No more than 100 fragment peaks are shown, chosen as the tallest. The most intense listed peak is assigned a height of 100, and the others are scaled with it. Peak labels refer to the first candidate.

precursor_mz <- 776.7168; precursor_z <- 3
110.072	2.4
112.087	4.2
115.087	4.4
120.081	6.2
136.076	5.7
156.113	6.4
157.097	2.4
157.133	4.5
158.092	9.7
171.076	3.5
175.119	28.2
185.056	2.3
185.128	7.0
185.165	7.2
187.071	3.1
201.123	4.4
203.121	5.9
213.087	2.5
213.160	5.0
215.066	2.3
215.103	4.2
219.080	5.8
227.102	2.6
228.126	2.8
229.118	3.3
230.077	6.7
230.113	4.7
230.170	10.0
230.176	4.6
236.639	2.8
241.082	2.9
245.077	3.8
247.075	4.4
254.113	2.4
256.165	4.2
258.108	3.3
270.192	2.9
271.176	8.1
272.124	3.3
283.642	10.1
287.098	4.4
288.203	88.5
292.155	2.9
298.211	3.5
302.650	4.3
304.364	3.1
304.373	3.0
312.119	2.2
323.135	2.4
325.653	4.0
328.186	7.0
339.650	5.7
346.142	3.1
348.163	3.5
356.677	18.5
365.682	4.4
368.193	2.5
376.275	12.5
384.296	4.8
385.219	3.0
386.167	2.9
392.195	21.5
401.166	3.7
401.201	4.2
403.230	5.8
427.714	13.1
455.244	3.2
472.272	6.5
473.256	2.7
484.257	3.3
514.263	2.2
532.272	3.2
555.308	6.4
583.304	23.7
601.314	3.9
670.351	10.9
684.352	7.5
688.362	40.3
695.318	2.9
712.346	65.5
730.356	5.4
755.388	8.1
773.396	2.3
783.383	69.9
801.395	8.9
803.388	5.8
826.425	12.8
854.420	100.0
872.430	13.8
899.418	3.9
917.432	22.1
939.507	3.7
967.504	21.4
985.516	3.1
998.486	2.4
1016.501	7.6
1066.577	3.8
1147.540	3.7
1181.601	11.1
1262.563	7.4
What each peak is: no ion series assigned
Candidates, best first: unassigned
Precursor neutral mass: 2327.129 Da

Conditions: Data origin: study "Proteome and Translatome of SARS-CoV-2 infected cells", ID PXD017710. Source species: Homo sapiens. The sample: run type: fraction series; material: cells; fraction: 1. Cleavage enzyme: trypsin. Fragmentation: HCD; instrument: Q Exactive HF.